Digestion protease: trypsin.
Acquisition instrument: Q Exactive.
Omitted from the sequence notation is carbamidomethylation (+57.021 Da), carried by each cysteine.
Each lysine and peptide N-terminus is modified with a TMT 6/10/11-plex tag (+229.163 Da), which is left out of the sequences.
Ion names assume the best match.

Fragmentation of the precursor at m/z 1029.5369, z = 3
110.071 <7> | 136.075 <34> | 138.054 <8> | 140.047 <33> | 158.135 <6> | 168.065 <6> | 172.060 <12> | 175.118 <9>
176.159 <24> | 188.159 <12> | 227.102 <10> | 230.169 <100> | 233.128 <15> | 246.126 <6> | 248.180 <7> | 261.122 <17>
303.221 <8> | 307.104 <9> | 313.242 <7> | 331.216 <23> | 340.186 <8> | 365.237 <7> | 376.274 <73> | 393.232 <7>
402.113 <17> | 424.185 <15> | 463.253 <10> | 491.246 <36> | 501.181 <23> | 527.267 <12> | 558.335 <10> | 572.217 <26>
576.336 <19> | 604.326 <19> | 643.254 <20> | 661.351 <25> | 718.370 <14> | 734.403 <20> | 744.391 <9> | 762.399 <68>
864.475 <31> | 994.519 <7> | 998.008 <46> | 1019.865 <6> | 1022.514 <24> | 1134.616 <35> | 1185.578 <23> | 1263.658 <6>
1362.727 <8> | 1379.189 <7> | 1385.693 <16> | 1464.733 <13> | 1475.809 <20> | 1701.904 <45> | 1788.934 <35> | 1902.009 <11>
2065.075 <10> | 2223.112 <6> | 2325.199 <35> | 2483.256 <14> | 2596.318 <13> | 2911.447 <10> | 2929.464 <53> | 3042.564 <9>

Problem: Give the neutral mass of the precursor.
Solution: 3085.589 Da. Working: subtract the proton mass 1.00728 from the m/z, then multiply by 3.

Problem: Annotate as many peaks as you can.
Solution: 376.274 [y1 +K], 864.475 [y5], 1134.616 [y7 +NR], 1263.658 [y8 +E], 1362.727 [y9 +V], 1475.809 [y10 +I], 1701.904 [y12 +PE], 1788.934 [y13 +S], 1902.009 [y14 +L], 2065.075 [y15 +Y], 2325.199 [y17 +PY], 331.216 [b1 +T], 491.246 [b2 +C], 604.326 [b3 +I], 661.351 [b4 +G], 762.399 [b5 +T], 1022.514 [b7 +PY], 1185.578 [b8 +Y], 1385.693 [b10 +LS], 2223.112 [b17], 2483.256 [b19 +PY], 744.391 [b5-H2O], 1464.733 [b11-H2O], 303.221 [a1], 463.253 [a2], 576.336 [a3], 734.403 [a5], 994.519 [a7], 227.102 [internal-PE], 233.128 [internal-PY-CO], 261.122 [internal-PY], 340.186 [internal-PEI], 424.185 [internal-PYY], 136.075 [imm Y], 230.169 [intact tag]

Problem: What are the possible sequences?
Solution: TCIGTPYYLSPEIVENRPYNNK
Conf.: 0.99
Runners-up: none

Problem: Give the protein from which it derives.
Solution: non-specific serine/threonine protein kinase (NEMVEDRAFT_v1g79942, A7RG20), residues 162 to 183.